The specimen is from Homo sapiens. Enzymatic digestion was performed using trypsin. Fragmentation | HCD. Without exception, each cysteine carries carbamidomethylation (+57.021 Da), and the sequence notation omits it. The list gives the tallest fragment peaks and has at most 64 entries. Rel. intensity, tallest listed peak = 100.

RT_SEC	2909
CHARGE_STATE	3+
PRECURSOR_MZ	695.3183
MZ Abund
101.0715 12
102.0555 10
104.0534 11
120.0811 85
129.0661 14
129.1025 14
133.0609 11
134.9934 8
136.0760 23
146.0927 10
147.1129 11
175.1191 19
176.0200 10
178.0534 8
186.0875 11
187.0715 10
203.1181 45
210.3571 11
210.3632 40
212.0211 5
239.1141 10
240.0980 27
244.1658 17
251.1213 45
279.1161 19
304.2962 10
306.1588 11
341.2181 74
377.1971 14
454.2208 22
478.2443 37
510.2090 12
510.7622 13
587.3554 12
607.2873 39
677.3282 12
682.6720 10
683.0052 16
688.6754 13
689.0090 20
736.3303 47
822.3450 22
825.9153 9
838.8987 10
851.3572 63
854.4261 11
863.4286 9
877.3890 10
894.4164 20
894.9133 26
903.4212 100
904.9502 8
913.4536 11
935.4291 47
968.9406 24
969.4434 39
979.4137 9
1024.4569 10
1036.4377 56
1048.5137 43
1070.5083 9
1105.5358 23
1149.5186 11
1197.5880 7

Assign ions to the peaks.
y1+ +R (175.1191); y2+ +M (306.1588); y3+ +A (377.1971); y4+ +T (478.2443); y5+ +E (607.2873); y6+ +E (736.3303); y7+ +D (851.3572); y8+ +Q (979.4137); y9+ +G (1036.4377); y10+ +L (1149.5186); y14++ (838.8987); y15++ +E (903.4212); y16++ +M (968.9406); b2+ +FM (279.1161); b6+ (822.3450); b7+ +L (935.4291); b8+ +L (1048.5137); b9+ +G (1105.5358); y9-NH3++ (510.2090); y15-H2O++ (894.4164); y15-NH3++ (894.9133); a2+ (251.1213); int(GQ) (186.0875); immonium Q (101.0715); immonium E (102.0555); immonium M (104.0534); immonium F (120.0811); y16++ 13C (969.4434)

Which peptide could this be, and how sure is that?
#1 FMEERELLGQDEETAMR	99%

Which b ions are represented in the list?
b2, b6, b7, b8 and b9.